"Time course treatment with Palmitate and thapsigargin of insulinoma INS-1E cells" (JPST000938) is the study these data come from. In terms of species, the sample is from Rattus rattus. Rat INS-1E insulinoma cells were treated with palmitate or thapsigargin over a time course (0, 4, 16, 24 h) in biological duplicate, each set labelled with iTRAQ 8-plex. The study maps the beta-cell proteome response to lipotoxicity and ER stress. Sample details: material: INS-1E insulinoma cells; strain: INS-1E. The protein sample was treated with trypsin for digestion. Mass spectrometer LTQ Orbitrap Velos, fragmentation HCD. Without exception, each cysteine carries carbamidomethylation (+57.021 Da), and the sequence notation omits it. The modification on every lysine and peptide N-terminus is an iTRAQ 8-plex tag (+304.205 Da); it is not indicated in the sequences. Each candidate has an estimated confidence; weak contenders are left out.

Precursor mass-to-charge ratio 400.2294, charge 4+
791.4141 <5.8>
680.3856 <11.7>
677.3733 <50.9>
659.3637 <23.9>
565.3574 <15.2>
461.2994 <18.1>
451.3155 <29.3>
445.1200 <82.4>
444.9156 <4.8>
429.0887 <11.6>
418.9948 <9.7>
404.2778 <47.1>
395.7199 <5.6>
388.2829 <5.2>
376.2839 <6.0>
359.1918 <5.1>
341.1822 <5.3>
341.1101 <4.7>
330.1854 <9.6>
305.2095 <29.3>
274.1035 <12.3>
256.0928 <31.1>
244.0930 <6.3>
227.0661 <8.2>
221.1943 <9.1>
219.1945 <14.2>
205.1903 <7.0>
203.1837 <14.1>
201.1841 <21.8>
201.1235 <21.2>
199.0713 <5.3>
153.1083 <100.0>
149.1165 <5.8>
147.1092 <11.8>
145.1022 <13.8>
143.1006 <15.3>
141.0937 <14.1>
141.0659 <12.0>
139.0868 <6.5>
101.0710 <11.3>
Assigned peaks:
451.32 y1 +K
565.36 y2 +N
680.39 y3 +D
404.28 b1 +V
461.30 b2 +G
677.37 b4 +TD
791.41 y4-NH3
659.36 b4-H2O
376.28 a1
256.09 internal-GTD-H2O
274.10 internal-GTD
101.07 immonium Q
305.21 cleaved tag
Proposed peptide: VGTDIQDNK
Match confidence: secure
PTMs: only the fixed ones
Molecular formula: C54[13C]14H116N18[15N]2O23
Mass error: -3.0 ppm
Bonds covered: 6 of 8
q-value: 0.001
Order not shown by the fragments: T3-D4, I5-Q6